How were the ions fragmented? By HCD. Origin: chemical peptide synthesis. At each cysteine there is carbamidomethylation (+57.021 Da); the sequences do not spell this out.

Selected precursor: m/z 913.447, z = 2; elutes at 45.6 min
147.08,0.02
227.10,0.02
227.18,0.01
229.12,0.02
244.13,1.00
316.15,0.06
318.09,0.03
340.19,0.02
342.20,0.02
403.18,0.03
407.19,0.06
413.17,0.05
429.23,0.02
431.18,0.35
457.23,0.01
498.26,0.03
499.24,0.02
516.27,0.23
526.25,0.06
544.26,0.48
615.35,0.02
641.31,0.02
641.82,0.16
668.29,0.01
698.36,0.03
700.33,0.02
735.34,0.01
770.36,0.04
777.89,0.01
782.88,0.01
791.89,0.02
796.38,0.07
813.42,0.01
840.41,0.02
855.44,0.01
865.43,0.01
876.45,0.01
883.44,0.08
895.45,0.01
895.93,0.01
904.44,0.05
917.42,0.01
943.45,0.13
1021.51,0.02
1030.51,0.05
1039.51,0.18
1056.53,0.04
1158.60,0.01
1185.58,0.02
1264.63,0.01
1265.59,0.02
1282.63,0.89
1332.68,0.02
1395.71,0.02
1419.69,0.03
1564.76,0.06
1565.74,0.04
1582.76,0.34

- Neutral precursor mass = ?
  First m/z − 1.00728, then × 2: 1824.879 Da.

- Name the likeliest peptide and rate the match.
  LDSDIPEIFKSSSYPQ [confident, 99%]

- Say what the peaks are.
  y1 at 147.08, y2 at 244.13, y3 at 407.19, y6 at 668.29, y7 at 796.38, y8 at 943.45, y9 at 1056.53, y10 at 1185.58, y11 at 1282.63, y11++ at 641.82, y12 at 1395.71, y12++ at 698.36, b2 at 229.12, b3 at 316.15, b4 at 431.18, b5 at 544.26, b6 at 641.31, b7 at 770.36, b8 at 883.44, b9 at 1030.51, b10 at 1158.60, b13 at 1419.69, b14 at 1582.76, b14++ at 791.89, b15++ at 840.41, y2-NH3 at 227.10, y9-NH3 at 1039.51, y11-H2O at 1264.63, b4-H2O at 413.17, b5-H2O at 526.25, b8-H2O at 865.43, b14-H2O at 1564.76, b14-NH3 at 1565.74, b14-H2O++ at 782.88, a4 at 403.18, a5 at 516.27, a8 at 855.44, precursor-H2O++ at 904.44, int DSD at 318.09, int IPE at 340.19, int PEIFK at 615.35